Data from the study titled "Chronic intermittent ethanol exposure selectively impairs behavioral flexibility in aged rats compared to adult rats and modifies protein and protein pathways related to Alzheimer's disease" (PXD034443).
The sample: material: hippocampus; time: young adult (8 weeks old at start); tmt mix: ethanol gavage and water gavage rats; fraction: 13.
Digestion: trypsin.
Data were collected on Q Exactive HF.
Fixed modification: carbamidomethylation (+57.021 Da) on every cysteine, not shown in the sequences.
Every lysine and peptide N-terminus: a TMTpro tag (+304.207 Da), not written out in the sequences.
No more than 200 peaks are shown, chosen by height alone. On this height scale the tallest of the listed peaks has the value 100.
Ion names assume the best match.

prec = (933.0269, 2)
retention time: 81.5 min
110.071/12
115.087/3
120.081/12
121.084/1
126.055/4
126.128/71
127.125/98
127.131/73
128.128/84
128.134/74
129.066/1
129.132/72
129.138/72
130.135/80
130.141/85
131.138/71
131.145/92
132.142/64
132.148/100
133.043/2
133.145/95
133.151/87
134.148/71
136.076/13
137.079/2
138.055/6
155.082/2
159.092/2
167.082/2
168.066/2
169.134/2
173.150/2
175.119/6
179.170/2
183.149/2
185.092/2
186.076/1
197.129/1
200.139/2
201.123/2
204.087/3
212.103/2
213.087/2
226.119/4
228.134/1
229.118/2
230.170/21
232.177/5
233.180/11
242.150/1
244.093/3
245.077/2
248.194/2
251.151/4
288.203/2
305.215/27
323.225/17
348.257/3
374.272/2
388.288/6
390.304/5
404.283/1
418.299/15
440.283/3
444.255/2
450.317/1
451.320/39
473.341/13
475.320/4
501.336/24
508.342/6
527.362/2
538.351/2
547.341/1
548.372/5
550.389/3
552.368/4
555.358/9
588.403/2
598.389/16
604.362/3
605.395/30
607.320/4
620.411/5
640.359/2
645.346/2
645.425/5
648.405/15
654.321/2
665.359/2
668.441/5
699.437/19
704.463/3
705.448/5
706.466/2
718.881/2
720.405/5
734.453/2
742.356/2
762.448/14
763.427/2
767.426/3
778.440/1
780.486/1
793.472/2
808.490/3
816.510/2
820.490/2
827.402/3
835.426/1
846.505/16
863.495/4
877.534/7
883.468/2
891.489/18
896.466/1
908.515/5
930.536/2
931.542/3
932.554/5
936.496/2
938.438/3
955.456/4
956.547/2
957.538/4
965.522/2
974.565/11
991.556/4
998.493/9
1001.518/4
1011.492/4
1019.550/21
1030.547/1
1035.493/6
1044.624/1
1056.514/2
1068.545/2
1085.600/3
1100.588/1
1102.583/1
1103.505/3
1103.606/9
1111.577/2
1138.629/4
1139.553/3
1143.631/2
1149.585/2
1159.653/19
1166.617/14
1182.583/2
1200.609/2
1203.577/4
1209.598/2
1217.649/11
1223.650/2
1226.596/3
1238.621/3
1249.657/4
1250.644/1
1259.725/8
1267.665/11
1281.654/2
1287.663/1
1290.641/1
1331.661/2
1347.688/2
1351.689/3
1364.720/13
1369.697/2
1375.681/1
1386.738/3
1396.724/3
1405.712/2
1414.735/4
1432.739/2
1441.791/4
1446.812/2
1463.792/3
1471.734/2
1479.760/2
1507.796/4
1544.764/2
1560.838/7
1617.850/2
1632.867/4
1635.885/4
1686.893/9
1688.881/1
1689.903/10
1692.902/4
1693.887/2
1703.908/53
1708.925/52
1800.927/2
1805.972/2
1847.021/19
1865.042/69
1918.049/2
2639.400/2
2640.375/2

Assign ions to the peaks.
451.32: y1
598.39: y2
699.44: y3
846.51: y4
974.57: y5
1103.61: y6
1217.65: y7
1364.72: y8
1463.79: y9
501.34: b2
648.41: b3
762.45: b4
891.49: b5
1019.55: b6
1166.62: b7
1267.67: b8
1414.74: b9
956.55: y5-H2O
957.54: y5-NH3
1085.60: y6-H2O
1347.69: y8-NH3
1149.59: b7-NH3
1249.66: b8-H2O
1250.64: b8-NH3
1396.72: b9-H2O
374.27: a1
473.34: a2
620.41: a3
734.45: a4
863.50: a5
991.56: a6
1138.63: a7
1386.74: a9
1865.04: p
120.08: imm F
305.22: cleaved tag
126.13: reporter ion
127.13: reporter ion
127.13: reporter ion
128.13: reporter ion
128.13: reporter ion
129.13: reporter ion
129.14: reporter ion
130.14: reporter ion
130.14: reporter ion
131.14: reporter ion
131.15: reporter ion
132.14: reporter ion
132.15: reporter ion
133.15: reporter ion
133.15: reporter ion
134.15: reporter ion
121.08: imm F isotope

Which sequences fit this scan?
PVFNEQFTFK (0.99)

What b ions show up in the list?
b2, b3, b4, b5, b6, b7, b8 and b9.

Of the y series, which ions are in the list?
y1, y2, y3, y4, y5, y6, y7, y8 and y9.

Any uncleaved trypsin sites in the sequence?
Zero missed sites.

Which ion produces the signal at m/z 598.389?
The ion y2 accounts for m/z 598.389: the last 2 residues (FK), charge 1+.